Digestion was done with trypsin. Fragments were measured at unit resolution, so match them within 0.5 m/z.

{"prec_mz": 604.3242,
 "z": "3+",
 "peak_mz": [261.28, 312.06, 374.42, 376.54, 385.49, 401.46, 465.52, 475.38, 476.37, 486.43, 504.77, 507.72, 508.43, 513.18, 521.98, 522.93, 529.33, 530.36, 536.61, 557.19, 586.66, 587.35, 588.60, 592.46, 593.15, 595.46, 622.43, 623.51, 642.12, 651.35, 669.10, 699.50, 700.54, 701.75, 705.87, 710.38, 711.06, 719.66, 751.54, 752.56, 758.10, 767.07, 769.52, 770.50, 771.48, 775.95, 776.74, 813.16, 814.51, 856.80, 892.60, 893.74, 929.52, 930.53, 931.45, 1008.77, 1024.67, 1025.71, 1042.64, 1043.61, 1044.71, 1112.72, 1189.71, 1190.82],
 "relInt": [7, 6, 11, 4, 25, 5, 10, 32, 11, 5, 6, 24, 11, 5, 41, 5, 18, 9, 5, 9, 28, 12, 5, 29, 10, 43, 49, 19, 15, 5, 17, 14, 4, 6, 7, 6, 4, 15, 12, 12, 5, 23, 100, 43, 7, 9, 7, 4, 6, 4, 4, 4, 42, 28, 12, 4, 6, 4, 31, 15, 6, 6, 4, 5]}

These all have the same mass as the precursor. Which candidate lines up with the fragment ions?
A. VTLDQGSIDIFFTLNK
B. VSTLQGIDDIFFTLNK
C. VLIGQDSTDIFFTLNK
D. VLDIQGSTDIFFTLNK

Choice B (VSTLQGIDDIFFTLNK). The b and y ions that match come to 14 for A, 21 for B, 13 for C and 13 for D.

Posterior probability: 99%
What each peak is: 261.28 -> y2, 374.42 -> y3, 385.49 -> y6++, 401.46 -> b4, 465.52 -> b9++, 475.38 -> y4, 476.37 -> y4 isotope, 521.98 -> b10++, 529.33 -> b5, 557.19 -> y9++, 586.66 -> b11-H2O++, 595.46 -> b11++, 622.43 -> y5, 623.51 -> y5 isotope, 642.12 -> y11++, 669.10 -> b12++, 699.50 -> b7, 700.54 -> b7 isotope, 705.87 -> y12++, 719.66 -> b13++, 751.54 -> y6-H2O, 752.56 -> y6-NH3, 767.07 -> b14-H2O++, 769.52 -> y6, 770.50 -> y6 isotope, 775.95 -> b14++, 813.16 -> y14++, 814.51 -> b8, 856.80 -> y15++, 929.52 -> b9, 930.53 -> b9 isotope, 1024.67 -> b10-H2O, 1025.71 -> b10-H2O isotope, 1042.64 -> b10, 1043.61 -> b10 isotope, 1112.72 -> y9, 1189.71 -> b11